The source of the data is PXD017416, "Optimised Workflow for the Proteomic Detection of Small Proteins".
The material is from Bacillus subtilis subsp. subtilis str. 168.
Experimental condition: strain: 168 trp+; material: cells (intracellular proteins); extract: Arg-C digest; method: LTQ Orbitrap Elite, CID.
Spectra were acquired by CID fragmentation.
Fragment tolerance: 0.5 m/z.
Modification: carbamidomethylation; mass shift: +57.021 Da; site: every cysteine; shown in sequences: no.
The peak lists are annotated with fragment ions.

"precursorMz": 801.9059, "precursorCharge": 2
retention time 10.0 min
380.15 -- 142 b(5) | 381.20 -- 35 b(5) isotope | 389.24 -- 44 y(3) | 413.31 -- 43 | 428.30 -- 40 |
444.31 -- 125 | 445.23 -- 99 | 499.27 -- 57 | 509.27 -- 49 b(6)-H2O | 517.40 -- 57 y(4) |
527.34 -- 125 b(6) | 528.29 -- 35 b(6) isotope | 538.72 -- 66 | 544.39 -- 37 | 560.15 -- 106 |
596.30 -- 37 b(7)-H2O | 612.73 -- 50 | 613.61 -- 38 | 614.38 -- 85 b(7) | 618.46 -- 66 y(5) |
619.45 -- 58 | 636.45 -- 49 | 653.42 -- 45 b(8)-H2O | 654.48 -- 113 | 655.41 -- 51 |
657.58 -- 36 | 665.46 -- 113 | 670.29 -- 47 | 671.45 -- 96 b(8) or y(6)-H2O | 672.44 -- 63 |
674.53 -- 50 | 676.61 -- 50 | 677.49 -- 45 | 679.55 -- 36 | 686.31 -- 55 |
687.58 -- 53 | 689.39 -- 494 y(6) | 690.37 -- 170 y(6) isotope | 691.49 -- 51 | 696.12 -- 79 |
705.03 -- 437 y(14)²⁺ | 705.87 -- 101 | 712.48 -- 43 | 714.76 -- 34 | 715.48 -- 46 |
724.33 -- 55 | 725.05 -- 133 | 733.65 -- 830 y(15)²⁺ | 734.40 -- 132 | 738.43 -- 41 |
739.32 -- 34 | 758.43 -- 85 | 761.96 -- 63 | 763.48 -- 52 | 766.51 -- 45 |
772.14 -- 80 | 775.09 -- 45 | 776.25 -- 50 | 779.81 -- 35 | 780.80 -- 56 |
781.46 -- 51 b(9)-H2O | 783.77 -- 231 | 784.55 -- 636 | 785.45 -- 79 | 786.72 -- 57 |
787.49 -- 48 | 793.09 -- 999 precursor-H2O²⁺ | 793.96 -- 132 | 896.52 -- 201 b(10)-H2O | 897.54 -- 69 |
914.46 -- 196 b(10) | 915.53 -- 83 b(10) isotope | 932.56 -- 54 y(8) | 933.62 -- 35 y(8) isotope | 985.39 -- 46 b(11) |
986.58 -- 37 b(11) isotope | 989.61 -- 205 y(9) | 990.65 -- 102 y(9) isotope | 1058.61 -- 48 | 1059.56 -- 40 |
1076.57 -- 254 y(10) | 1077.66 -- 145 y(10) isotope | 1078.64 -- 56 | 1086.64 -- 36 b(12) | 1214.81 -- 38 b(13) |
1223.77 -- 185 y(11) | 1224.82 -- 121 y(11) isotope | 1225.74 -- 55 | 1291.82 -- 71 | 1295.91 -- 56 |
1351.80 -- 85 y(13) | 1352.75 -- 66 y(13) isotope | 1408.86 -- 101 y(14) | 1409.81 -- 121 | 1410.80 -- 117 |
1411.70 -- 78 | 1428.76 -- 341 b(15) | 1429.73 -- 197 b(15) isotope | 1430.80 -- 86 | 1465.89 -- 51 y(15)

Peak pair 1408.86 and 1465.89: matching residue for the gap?
Between the peaks lies a gap of 57.03, matching glycine (G), for which the residue mass is 57.02.

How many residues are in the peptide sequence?
It has 16 residues.

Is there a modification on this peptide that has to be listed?
Nope.

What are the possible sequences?
1) HGGGAFSGKDATKVDR: confident

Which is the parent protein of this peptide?
S-adenosylmethionine synthase (metK, P54419), residues 272 to 287.

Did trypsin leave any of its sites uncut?
2, namely after K9 and K13.

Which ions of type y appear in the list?
y3, y4, y5, y6, y8, y9, y10, y11, y13, y14 and y15.

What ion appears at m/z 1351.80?
Ion: y(13). m/z: 1351.80. Corresponds to the last 13 residues (GAFSGKDATKVDR), charge 1+.